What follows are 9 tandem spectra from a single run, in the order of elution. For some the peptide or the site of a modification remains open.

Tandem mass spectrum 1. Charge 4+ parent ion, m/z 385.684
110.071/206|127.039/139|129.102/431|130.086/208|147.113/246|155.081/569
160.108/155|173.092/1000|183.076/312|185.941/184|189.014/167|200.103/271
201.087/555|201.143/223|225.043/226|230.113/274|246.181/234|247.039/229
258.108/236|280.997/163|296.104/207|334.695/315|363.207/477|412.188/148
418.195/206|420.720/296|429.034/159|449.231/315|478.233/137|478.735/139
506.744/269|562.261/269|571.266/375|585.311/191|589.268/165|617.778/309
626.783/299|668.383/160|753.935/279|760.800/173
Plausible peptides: {"AEAQENGD[+57.0215]HREVK": 0.40, "AEAQENGDH[+57.0215]REVK": 0.10, "AEAQENGDHRE[+57.0215]VK": 0.05, "AEAQE[+57.0215]NGDHREVK": 0.05}
The fragments leave the site open.
Interpreted peaks, assuming the first: 173.092: a2, 201.087: b2, 129.102: y1-H2O, 334.695: y5^2, 449.231: y7^2, 183.076: b2-H2O, 420.720: y6^2, 562.261: y9-NH3^2, 147.113: y1, 246.181: y2, 130.086: y1-NH3, 110.071: H immonium, 668.383: y5

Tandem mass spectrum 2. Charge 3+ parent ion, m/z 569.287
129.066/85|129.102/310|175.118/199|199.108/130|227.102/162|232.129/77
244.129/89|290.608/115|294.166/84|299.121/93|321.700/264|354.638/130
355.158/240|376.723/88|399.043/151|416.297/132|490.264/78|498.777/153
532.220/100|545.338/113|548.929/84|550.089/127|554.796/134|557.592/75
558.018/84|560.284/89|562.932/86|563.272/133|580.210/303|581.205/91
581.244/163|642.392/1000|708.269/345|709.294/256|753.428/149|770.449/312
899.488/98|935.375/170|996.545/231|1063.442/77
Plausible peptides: {"RHN[+0.9840]GDQPEQPELKR picked at isotope +1": 0.90}
Mods: deamidation on N3; Chemical formula: C70H113N25O25; Calculated mass: 1703.8339 Da
Interpreted peaks: 642.392: y5, 770.449: y6, 321.700: y5^2, 709.294: b6, 355.158: int(QPE), 996.545: y8, 175.118: y1, 581.244: b5, 227.102: int(PE), 498.777: y8^2, 753.428: y6-NH3, 563.272: p-NH3^3, 416.297: y3, 199.108: int(PE-CO), 545.338: y4, 899.488: y7, 376.723: y6-H2O^2, 294.166: b2, 490.264: y8-NH3^2, 1063.442: b9

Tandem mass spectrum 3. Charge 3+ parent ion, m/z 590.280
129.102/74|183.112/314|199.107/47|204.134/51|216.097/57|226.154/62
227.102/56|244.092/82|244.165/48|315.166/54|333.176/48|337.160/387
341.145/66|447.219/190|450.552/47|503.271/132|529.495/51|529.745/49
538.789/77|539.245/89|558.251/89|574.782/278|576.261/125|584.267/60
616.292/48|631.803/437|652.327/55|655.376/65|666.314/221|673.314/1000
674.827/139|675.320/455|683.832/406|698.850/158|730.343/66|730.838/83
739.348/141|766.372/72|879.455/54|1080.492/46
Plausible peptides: {"NEEPSEEE[+57.0215]IDAPKPK": 0.15, "NEEPSEE[+57.0215]EIDAPKPK": 0.10, "NEEPSE[+57.0215]EEIDAPKPK": 0.10}
The fragments leave the site open.
Interpreted peaks, assuming the first: 698.850: y12^2, 244.092: b2, 129.102: y1-H2O, 655.376: y6, 226.154: y2-H2O, 584.267: p-H2O^3, 216.097: a2, 244.165: y2

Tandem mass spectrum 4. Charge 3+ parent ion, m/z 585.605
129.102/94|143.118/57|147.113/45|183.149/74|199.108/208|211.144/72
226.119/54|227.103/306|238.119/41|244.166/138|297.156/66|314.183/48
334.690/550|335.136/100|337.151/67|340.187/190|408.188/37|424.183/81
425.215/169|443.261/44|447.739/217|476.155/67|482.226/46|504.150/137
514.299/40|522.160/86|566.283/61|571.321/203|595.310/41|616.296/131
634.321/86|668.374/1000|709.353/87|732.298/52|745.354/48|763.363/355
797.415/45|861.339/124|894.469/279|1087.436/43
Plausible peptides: {"EGS[+79.9663]PAPLEPEPGAAQPK": 0.90}
Mods: phosphorylation on S3; Chemical formula: C73H116N19O29P; Calculated mass: 1753.7924 Da
Interpreted peaks: 668.374: y7, 334.690: y7^2, 763.363: b8-H3PO4, 227.103: int(EP), 894.469: y9, 447.739: y9^2, 199.108: int(EP-CO), 571.321: y6, 340.187: int(PLE), 425.215: int(PGAAQ), 244.166: y2, 504.150: b5-H2O, 861.339: b8, 129.102: y1-H2O, 634.321: b7-H3PO4, 522.160: b5, 424.183: b5-H3PO4, 183.149: int(PL-CO), 211.144: int(PL), 297.156: int(AQP), 566.283: int(PLEPE), 226.119: int(QP), 732.298: b7, 797.415: y8, 147.113: y1, 443.261: y4, 1087.436: b10, 514.299: y5

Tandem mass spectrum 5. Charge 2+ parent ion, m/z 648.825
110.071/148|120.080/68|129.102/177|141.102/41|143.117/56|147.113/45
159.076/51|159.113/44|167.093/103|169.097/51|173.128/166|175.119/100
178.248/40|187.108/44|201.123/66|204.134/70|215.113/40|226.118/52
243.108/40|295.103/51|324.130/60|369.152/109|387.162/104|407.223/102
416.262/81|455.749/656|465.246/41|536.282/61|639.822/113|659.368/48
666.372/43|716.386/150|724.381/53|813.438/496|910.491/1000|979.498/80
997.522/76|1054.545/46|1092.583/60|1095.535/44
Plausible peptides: {"AGGGGSPPGGWAVAR": 0.99}
Mods: none; Chemical formula: C56H85N19O17; Calculated mass: 1295.6371 Da; Specificity: one end was not made by the enzyme
Interpreted peaks: 910.491: y9, 455.749: y9^2, 813.438: y8, 716.386: y7, 639.822: p-H2O^2, 369.152: b6-H2O, 387.162: b6, 407.223: y8^2, 175.119: y1, 416.262: y4, 997.522: y10, 659.368: y6, 1054.545: y11, 243.108: b4, 215.113: a4

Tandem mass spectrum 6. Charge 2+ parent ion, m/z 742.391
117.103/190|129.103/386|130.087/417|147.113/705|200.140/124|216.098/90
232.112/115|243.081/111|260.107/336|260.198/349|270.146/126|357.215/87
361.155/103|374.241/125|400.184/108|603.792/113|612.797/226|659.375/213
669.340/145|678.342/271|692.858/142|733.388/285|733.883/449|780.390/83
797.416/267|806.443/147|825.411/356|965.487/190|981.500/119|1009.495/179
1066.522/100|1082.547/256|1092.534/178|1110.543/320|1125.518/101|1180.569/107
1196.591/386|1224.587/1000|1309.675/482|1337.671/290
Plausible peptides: {"VC[+57.0215]TFR[+14.0157]FPSTNIK": 0.85}
Mods: carbamidomethylation on C2 and methylation on R5; Chemical formula: C67H106N18O18S; Calculated mass: 1482.7653 Da
Interpreted peaks: 1224.587: b10, 147.113: y1, 1309.675: a11, 733.883: p-NH3^2, 130.087: y1-NH3, 1196.591: a10, 129.103: y1-H2O, 825.411: b6, 260.198: y2, 260.107: b2, 1110.543: b9, 1337.671: b11, 733.388: p-H2O^2, 678.342: b5, 797.416: a6, 1082.547: a9, 612.797: b10^2, 659.375: y6, 1009.495: b8, 1092.534: b9-H2O, 806.443: y7, 669.340: b11^2, 692.858: y11^2, 374.241: y3, 981.500: a8, 232.112: a2, 603.792: b10-H2O^2, 400.184: int(PSTN), 361.155: b3, 216.098: int(TN), 357.215: y3-NH3

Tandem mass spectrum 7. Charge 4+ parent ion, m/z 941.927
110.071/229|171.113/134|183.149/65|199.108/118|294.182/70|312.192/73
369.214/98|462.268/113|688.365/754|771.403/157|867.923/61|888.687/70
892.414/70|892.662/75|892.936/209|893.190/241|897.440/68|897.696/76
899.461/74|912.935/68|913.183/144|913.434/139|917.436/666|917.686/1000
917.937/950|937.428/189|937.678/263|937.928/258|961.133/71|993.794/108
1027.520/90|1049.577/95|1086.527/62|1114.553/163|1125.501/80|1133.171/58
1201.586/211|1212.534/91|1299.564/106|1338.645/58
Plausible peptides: {"TPLGPLSSRS[+79.9663]APAS[+79.9663]PNHAGVLSAHSSGAQT[+79.9663]PESLSR": 0.25, "TPLGPLS[+79.9663]SRSAPAS[+79.9663]PNHAGVLSAHSSGAQT[+79.9663]PESLSR": 0.20, "TPLGPLSS[+79.9663]RSAPAS[+79.9663]PNHAGVLSAHSSGAQT[+79.9663]PESLSR": 0.20, "TPLGPLSSRSAPAS[+79.9663]PNHAGVLS[+79.9663]AHSSGAQT[+79.9663]PESLSR": 0.10}
The fragments leave the site open.
Interpreted peaks, assuming the first: 917.686: p-H3PO4^4 isotope, 917.937: p-H3PO4^4 2nd isotope, 688.365: y6, 917.436: p-H3PO4^4, 937.678: p-NH3^4, 937.928: p-NH3^4 isotope, 110.071: H immonium, 1201.586: y12-H3PO4, 937.428: p-H2O^4, 1114.553: y11-H3PO4, 771.403: y7-H3PO4, 171.113: a2, 199.108: b2, 462.268: y4, 1299.564: y12, 369.214: b4, 1049.577: b11-H3PO4, 1212.534: y11, 1027.520: y10-H3PO4, 1125.501: y10, 899.461: y8-H3PO4, 312.192: b3, 294.182: b3-H2O, 1338.645: y13-H3PO4

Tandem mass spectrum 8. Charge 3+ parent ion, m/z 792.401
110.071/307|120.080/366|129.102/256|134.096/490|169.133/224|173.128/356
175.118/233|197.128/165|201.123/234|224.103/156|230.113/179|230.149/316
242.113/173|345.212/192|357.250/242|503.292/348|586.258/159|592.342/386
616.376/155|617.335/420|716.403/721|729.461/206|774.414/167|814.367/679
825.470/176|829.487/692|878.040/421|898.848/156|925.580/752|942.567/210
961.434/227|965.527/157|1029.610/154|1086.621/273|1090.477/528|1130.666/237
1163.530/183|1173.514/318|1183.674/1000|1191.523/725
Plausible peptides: {"NRGEEIDFETPGSILVNTNLR picked at isotope +1": 0.90}
Mods: none; Chemical formula: C101H164N30O36; Calculated mass: 2373.1925 Da
Interpreted peaks: 1183.674: y11, 1191.523: b10, 716.403: y6, 829.487: y7, 814.367: b7, 1090.477: b9, 617.335: y5, 592.342: y11^2, 120.080: F immonium, 173.128: int(SI-CO), 503.292: y4, 1173.514: b10-H2O, 1086.621: y10, 201.123: int(SI), 175.118: y1, 961.434: b8, 942.567: y8, 1163.530: a10, 242.113: int(PGS), 586.258: b5, 224.103: int(PGS-H2O), 1029.610: y9

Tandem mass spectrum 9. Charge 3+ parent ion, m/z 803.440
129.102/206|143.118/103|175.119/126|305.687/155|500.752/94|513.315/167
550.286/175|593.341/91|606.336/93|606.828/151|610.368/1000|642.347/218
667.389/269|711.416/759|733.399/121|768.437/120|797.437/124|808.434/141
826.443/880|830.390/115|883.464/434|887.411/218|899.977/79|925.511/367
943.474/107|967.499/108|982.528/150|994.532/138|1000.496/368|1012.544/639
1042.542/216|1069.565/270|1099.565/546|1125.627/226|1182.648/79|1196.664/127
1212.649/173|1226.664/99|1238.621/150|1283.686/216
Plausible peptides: {"IKTED[+57.0215]GEGIVIALSVDTPPAAVR": 0.20, "IKTEDGE[+57.0215]GIVIALSVDTPPAAVR": 0.20, "IKTE[+57.0215]DGEGIVIALSVDTPPAAVR": 0.20, "IK[+57.0215]TEDGEGIVIALSVDTPPAAVR": 0.05}
The fragments leave the site open.
Interpreted peaks, assuming the first: 610.368: y6, 826.443: y8, 711.416: y7, 1012.544: y10, 1099.565: b10, 1000.496: b9, 925.511: y9, 1125.627: y11, 642.347: b12^2, 887.411: b8, 1283.686: b12, 550.286: b10^2, 1212.649: b11, 513.315: y5, 305.687: y6^2, 606.828: b11^2, 808.434: y8-H2O, 994.532: y10-H2O, 1196.664: y12, 175.119: y1, 797.437: p-H2O^3, 733.399: b14-H2O^2, 830.390: b7, 500.752: b9^2, 593.341: y6-NH3, 899.977: b17^2

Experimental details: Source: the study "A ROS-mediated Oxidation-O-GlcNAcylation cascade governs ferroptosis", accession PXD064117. Species of origin: Homo sapiens. FOXK2 immunoprecipitates digested by S-Trap with trypsin/LysC; OGT gel bands in-gel trypsin digested, C8 ZipTip cleanup. nanoAcquity UPLC C18 nanoLC on Orbitrap Fusion Lumos; HCD-product-dependent EThcD for FOXK2, HCD for OGT. The sample: material: immunoprecipitated FOXK2 protein; extract: FOXK2 immunoprecipitation, S-Trap digest. Protease used: trypsin. Instrument: Orbitrap Fusion Lumos; fragmentation: HCD.